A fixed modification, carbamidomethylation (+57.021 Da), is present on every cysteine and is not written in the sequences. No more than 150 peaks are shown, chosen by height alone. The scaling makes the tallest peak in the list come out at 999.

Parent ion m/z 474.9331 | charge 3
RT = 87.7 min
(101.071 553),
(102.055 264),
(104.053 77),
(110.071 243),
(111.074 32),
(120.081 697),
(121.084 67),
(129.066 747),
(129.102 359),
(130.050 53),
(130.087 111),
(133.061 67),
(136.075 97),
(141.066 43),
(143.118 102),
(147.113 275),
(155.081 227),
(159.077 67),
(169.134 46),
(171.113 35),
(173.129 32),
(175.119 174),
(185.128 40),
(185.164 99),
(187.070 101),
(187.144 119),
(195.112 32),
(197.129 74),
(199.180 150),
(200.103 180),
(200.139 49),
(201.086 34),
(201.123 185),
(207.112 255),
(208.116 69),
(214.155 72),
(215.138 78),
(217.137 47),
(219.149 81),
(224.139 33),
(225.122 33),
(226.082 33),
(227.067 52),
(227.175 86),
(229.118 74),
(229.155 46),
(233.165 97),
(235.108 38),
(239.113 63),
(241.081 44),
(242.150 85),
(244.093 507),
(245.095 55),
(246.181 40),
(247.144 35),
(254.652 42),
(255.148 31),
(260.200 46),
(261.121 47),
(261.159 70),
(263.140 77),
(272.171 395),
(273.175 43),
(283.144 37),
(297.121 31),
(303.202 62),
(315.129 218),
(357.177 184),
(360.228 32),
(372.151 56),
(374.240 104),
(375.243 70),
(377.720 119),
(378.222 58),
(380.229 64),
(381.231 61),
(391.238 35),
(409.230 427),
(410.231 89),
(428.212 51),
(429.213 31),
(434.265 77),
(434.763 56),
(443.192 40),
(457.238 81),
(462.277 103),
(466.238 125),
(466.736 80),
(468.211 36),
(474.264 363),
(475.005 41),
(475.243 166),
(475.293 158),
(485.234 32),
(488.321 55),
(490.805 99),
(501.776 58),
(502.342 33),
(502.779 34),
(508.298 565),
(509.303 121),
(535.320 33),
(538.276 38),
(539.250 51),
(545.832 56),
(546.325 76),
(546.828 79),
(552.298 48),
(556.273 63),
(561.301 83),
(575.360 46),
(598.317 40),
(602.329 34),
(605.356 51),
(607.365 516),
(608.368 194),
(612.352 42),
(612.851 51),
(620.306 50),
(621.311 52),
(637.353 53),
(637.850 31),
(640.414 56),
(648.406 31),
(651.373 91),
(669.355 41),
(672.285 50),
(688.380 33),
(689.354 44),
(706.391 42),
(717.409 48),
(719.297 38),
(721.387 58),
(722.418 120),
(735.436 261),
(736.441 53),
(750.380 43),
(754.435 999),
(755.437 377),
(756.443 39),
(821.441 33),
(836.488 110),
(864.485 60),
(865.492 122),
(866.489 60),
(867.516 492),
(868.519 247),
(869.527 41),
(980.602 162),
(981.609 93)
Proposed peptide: AGADQLLFVVHPR
Estimated probability: 0.99
Formula: C65H103N19O17
Matched intensity: 59%
Backbone bonds with an ion: 11 of 12
Order taken from the database: A1-G2
Ions assigned: 101.071 a2+; 110.071 imm. H; 111.074 imm. H isotope; 120.081 imm. F; 121.084 imm. F isotope; 129.066 b2+; 159.077 AD-CO internal; 175.119 y1+; 187.070 AD internal; 199.180 LL-CO internal; 200.103 b3+; 214.155 QL-CO internal; 219.149 FV-CO internal; 227.175 LL internal; 233.165 LF-CO internal; 242.150 QL internal; 244.093 DQ internal; 245.095 DQ internal isotope; 247.144 FV internal; 254.652 y4++; 255.148 y2-NH3+; 261.159 LF internal; 272.171 y2+; 273.175 y2+ isotope; 297.121 b4-H2O+; 315.129 b4+; 357.177 DQL internal; 360.228 LFV internal; 372.151 GADQ internal; 377.720 y6++; 378.222 y6++ isotope; 409.230 y3+; 410.231 y3+ isotope; 428.212 ADQL internal; 429.213 ADQL internal isotope; 434.265 y7++; 434.763 y7++ isotope; 443.192 b5+; 490.805 y8++; 508.298 y4+; 509.303 y4+ isotope; 539.250 b6-NH3+; 546.325 y9-NH3++; 546.828 y9-NH3++ isotope; 556.273 b6+; 607.365 y5+; 608.368 y5+ isotope; 612.352 y10++; 612.851 y10++ isotope; 669.355 b7+; 754.435 y6+; 755.437 y6+ isotope; 756.443 y6+ 2nd isotope; 867.516 y7+; 868.519 y7+ isotope; 869.527 y7+ 2nd isotope; 980.602 y8+; 981.609 y8+ isotope
Likely interfering peptide: KSFQEAVTHFETLAGVK (4+), giving 147.113 y1+; 246.181 y2+; 303.202 y3+; 374.240 y4+; 620.306 b5+; 717.409 y7+; 864.485 y8+

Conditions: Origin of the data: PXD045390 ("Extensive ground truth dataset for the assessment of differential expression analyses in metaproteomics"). Proteins were proteolysed with trypsin. Mass spectrometer: Orbitrap Exploris 480. Fragmentation method: HCD.